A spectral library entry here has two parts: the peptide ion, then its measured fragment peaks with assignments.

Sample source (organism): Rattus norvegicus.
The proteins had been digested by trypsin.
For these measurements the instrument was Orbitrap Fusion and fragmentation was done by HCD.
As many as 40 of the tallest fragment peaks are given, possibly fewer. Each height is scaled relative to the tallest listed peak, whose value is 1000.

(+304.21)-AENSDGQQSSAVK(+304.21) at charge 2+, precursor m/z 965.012
176.160 = 58
212.672 = 106
212.678 = 47
230.170 = 429
248.194 = 50
305.214 = 288 (tag ion)
348.256 = 162 (a1)
376.251 = 446 (b1)
388.288 = 73
451.320 = 1000 (y1)
477.299 = 69 (a2)
505.294 = 307 (b2)
550.388 = 340 (y2)
619.337 = 249 (b3)
621.425 = 187 (y3)
678.374 = 53 (a4)
706.369 = 108 (b4)
708.458 = 197 (y4)
795.490 = 213 (y5)
821.396 = 611 (b5)
878.417 = 98 (b6)
895.444 = 80
906.522 = 53 (y6-NH3)
923.548 = 68 (y6)
951.498 = 49
952.507 = 52
978.480 = 62 (a7)
1006.477 = 251 (b7)
1108.627 = 177 (y8)
1134.534 = 157 (b8)
1203.553 = 54 (b9-H2O)
1221.564 = 53 (b9)
1290.589 = 77 (b10-H2O)
1308.600 = 57 (b10)
1361.626 = 62 (b11-H2O)
1379.634 = 92 (b11)
1478.706 = 83 (b12)
1754.868 = 84
1771.888 = 166
1772.893 = 274
Estimated probability: 99%

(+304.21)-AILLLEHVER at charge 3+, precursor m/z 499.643
158.093 = 45 (y1-NH3)
175.119 = 398 (y1)
199.181 = 69 (internal IL-CO)
209.140 = 97 (internal HV-CO)
221.104 = 89
227.176 = 34 (internal IL)
237.135 = 137 (internal HV)
249.098 = 182 (internal EH-H2O)
267.109 = 113 (internal EH)
270.648 = 143 (y4^2+)
287.135 = 27 (y2-NH3)
304.162 = 115 (y2)
305.215 = 60 (tag ion)
326.164 = 36 (y5-H2O^2+)
348.167 = 104 (internal EHV-H2O)
348.257 = 108 (a1)
361.836 = 132
366.177 = 86 (internal EHV)
375.249 = 44
376.252 = 805 (b1)
380.193 = 85 (internal LEH)
386.203 = 28 (y3-NH3)
403.230 = 248 (y3)
421.839 = 96
461.341 = 120 (a2)
488.334 = 46
489.336 = 1000 (b2)
523.263 = 69 (y4-NH3)
540.289 = 465 (y4)
574.425 = 67 (a3)
601.418 = 36
602.420 = 893 (b3)
608.305 = 27
651.321 = 93 (y5-H2O)
669.332 = 278 (y5)
687.509 = 28 (a4)
715.504 = 282 (b4)
782.416 = 262 (y6)
895.501 = 110 (y7)
1008.584 = 47 (y8)
Estimated probability: 99%

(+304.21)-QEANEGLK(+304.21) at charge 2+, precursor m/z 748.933
212.902 = 89
212.910 = 163
212.939 = 90
230.170 = 468
232.177 = 104
233.180 = 190
248.194 = 84
305.214 = 401 (tag ion)
322.241 = 124
388.288 = 159
405.278 = 285 (a1)
433.273 = 871 (b1)
451.320 = 1000 (y1)
534.321 = 192 (a2)
562.316 = 633 (b2)
564.404 = 175 (y2)
605.357 = 115 (a3)
621.426 = 669 (y3)
633.354 = 347 (b3)
719.402 = 81
732.459 = 104 (y4-H2O)
848.445 = 115 (a5)
864.511 = 207 (y5)
876.439 = 405 (b5)
933.461 = 397 (b6)
935.549 = 225 (y6)
1018.550 = 102 (a7)
1046.540 = 251 (b7)
1064.589 = 112 (y7)
1192.649 = 88
1318.703 = 93
1319.697 = 109
1324.721 = 87
1325.717 = 96
1335.722 = 133
1336.721 = 339
1339.731 = 140
1340.735 = 175
1341.740 = 358
1342.739 = 379
Estimated probability: 99%

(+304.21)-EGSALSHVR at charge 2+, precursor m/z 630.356
158.092 = 127 (y1-NH3)
175.119 = 595 (y1)
212.139 = 65
225.098 = 91
230.170 = 240
233.180 = 84
237.135 = 70
255.145 = 169
272.172 = 91
274.187 = 70 (y2)
305.214 = 195 (tag ion)
308.142 = 415
312.166 = 92
321.209 = 108
323.225 = 260
324.166 = 63 (internal SHV)
343.208 = 94
362.236 = 166
394.220 = 77 (y3-NH3)
434.257 = 102 (b1)
458.236 = 72
560.337 = 125
649.348 = 120 (b4)
762.432 = 114 (b5)
826.453 = 248 (y8)
831.452 = 139 (b6-H2O)
849.464 = 151 (b6)
898.481 = 88
1027.532 = 74
1030.544 = 141
1058.556 = 63
1059.560 = 121
1081.544 = 149
1084.554 = 88
1085.561 = 191
1087.563 = 188
1098.568 = 472
1099.570 = 545
1102.580 = 398
1103.583 = 1000
Estimated probability: 99%